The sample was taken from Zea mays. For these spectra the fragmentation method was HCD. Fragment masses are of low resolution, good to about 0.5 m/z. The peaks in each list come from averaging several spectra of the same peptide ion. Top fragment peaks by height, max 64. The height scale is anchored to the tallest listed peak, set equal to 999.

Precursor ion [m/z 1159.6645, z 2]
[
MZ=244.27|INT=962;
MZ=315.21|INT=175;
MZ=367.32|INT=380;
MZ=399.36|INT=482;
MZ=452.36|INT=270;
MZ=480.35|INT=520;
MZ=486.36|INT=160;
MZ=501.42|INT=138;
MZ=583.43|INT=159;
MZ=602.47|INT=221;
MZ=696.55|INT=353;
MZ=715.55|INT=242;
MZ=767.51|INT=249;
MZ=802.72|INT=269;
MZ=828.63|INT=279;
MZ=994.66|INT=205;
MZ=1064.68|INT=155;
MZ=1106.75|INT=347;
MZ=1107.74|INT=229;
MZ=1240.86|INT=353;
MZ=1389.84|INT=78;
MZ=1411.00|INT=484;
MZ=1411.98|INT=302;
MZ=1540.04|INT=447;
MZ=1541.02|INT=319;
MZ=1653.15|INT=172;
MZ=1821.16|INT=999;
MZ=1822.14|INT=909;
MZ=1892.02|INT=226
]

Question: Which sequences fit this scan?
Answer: PESIAPAIEGIDALIILTSAVPK
Estimated confidence: firm

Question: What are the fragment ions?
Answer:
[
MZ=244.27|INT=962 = y2;
MZ=315.21|INT=175 = ?;
MZ=367.32|INT=380 = ?;
MZ=399.36|INT=482 = a4;
MZ=452.36|INT=270 = ?;
MZ=480.35|INT=520 = b5-H2O;
MZ=486.36|INT=160 = ?;
MZ=501.42|INT=138 = y5;
MZ=583.43|INT=159 = ?;
MZ=602.47|INT=221 = y6;
MZ=696.55|INT=353 = ?;
MZ=715.55|INT=242 = y7;
MZ=767.51|INT=249 = ?;
MZ=802.72|INT=269 = ?;
MZ=828.63|INT=279 = y8;
MZ=994.66|INT=205 = ?;
MZ=1064.68|INT=155 = ?;
MZ=1106.75|INT=347 = ?;
MZ=1107.74|INT=229 = ?;
MZ=1240.86|INT=353 = y12;
MZ=1389.84|INT=78 = ?;
MZ=1411.00|INT=484 = y14;
MZ=1411.98|INT=302 = y14+i;
MZ=1540.04|INT=447 = y15;
MZ=1541.02|INT=319 = y15+i;
MZ=1653.15|INT=172 = y16;
MZ=1821.16|INT=999 = y18;
MZ=1822.14|INT=909 = y18+i;
MZ=1892.02|INT=226 = y19
]